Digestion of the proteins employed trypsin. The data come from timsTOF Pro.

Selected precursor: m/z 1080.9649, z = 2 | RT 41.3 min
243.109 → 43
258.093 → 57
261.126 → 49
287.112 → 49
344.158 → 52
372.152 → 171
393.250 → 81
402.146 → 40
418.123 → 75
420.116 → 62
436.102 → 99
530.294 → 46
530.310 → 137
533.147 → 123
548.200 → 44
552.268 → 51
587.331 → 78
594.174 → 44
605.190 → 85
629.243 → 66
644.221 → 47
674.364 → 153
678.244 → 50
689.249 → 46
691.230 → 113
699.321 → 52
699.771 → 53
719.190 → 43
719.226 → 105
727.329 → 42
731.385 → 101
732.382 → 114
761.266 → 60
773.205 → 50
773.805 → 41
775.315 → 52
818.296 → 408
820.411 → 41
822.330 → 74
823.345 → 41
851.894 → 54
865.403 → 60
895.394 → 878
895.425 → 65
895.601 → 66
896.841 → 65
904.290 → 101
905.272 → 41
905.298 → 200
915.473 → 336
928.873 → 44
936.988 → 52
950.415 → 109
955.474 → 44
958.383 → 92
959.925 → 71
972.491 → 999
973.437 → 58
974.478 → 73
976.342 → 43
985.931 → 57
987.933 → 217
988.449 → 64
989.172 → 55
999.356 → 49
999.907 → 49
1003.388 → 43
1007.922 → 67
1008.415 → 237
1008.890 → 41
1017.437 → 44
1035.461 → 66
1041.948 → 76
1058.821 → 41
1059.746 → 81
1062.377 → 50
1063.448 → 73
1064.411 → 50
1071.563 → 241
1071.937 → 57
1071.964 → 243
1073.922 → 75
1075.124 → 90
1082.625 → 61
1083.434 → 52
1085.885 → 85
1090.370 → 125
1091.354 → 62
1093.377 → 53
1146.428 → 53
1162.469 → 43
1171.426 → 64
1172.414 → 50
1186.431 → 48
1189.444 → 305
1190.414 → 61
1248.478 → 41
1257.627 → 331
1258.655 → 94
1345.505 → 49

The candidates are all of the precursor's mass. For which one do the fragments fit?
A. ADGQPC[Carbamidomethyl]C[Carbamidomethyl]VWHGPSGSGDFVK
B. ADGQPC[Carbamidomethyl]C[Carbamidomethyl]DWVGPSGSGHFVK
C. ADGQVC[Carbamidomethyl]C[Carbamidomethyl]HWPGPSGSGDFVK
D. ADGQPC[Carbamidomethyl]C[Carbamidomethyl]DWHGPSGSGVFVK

B: ADGQPC[Carbamidomethyl]C[Carbamidomethyl]DWVGPSGSGHFVK.

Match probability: 0.99
Assignments:
393.250: y3
530.310: y4
587.331: y5
674.364: y6
731.385: y7
915.473: y9
972.491: y10
1071.563: y11
1257.627: y12
895.394: y16^2
987.933: y18^2
372.152: b4
629.243: b6
904.290: b8
1090.370: b9
1189.444: b10
958.383: b18^2
1007.922: b19^2
955.474: y10-NH3
950.415: y17-H2O^2
1171.426: b10-H2O
1172.414: b10-NH3
344.158: a4
1062.377: a9
1071.964: prec-H2O^2
258.093: int(PC[Carbamidomethyl])
418.123: int(PC[Carbamidomethyl]C[Carbamidomethyl])
533.147: int(PC[Carbamidomethyl]C[Carbamidomethyl]D)
719.226: int(PC[Carbamidomethyl]C[Carbamidomethyl]DW)
818.296: int(PC[Carbamidomethyl]C[Carbamidomethyl]DWV)